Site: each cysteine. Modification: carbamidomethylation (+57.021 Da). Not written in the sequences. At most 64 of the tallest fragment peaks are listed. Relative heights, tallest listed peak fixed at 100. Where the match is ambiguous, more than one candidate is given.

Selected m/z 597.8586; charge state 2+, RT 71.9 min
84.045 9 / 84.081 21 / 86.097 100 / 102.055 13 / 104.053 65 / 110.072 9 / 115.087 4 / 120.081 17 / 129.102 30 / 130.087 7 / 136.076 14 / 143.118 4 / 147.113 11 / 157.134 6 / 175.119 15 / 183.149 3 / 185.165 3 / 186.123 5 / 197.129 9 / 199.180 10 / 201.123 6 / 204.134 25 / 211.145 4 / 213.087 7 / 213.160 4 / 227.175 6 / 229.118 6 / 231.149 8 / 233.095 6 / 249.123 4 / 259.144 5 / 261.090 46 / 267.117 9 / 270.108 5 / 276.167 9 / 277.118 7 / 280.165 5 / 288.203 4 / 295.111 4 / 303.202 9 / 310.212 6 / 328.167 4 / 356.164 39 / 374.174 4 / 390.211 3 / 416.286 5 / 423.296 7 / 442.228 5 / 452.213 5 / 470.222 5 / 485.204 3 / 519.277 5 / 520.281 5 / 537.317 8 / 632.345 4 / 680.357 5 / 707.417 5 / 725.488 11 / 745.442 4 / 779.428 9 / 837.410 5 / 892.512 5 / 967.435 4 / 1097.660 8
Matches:
1) PDGSLPIVLVGK	99%
Mods: none
Elemental formula: C55H95N13O16
Monoisotopic mass: 1193.7020 Da
Mass error: +0.6 ppm
Share of listed intensity explained: 42%
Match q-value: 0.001
Protein: Penicillin-binding protein activator LpoB (MXAN_5684, Q1D0K1)
Position in protein: 70-81
Taxon: Myxococcus xanthus
Neutral mass: 1193.703 Da
Fragment annotation: 147.113 (y1), 204.134 (y2), 303.202 (y3), 416.286 (y4), 725.488 (y7), 1097.660 (y11), 213.087 (b2), 270.108 (b3), 470.222 (b5), 680.357 (b7), 779.428 (b8), 892.512 (b9), 129.102 (y1-H2O), 130.087 (y1-NH3), 186.123 (y2-H2O), 452.213 (b5-H2O), 442.228 (a5), 310.212 (int. PIV), 423.296 (int. LPIV), 84.081 (immonium K-NH3), 86.097 (immonium L/I)

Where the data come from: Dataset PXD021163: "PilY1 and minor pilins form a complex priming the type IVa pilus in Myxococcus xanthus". Organism of origin: Myxococcus xanthus DK 1622. Recorded for this sample: strain: DK1622 derivative. The digest was prepared with trypsin. Instrument = Q Exactive.